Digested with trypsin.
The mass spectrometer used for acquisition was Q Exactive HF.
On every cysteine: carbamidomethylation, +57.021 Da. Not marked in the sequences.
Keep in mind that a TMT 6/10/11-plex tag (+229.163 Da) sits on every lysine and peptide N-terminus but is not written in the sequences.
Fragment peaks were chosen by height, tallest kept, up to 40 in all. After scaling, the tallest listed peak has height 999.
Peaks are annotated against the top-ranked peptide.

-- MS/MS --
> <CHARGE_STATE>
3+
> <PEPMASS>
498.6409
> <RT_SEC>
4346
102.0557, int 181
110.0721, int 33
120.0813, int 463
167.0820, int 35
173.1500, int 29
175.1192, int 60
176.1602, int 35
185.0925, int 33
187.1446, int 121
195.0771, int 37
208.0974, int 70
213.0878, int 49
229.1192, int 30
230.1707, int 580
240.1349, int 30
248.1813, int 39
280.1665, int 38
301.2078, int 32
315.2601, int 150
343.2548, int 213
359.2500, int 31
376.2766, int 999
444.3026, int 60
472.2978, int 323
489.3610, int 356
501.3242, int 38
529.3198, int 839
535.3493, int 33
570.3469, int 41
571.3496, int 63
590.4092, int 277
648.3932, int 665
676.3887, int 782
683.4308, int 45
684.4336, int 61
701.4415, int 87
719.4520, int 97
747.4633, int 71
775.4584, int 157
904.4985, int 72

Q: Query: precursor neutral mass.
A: 1492.901 Da, obtained as 3 × (m/z − 1.00728).

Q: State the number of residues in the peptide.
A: The peptide is 9 residues long.

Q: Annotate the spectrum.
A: 376.2766 is y1+, 529.3198 is b3+, 676.3887 is b4+, 648.3932 is a4+, 230.1707 is tag ion, 120.0813 is immonium F, 489.3610 is y2+, 472.2978 is b2+, 590.4092 is y3+, 343.2548 is b1+, 102.0557 is immonium E, 775.4584 is b5+, 315.2601 is a1+, 719.4520 is y4+, 701.4415 is y4-H2O+, 904.4985 is b6+, 747.4633 is a5+, 444.3026 is a2+, 501.3242 is a3+, 359.2500 is y1-NH3+, 229.1192 is int(VE)

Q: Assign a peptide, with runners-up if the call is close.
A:
1. IEGFVETLK: confident

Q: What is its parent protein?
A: Translation initiation factor eIF2B subunit beta (Eif2b2, Q99LD9), residues 15 to 23.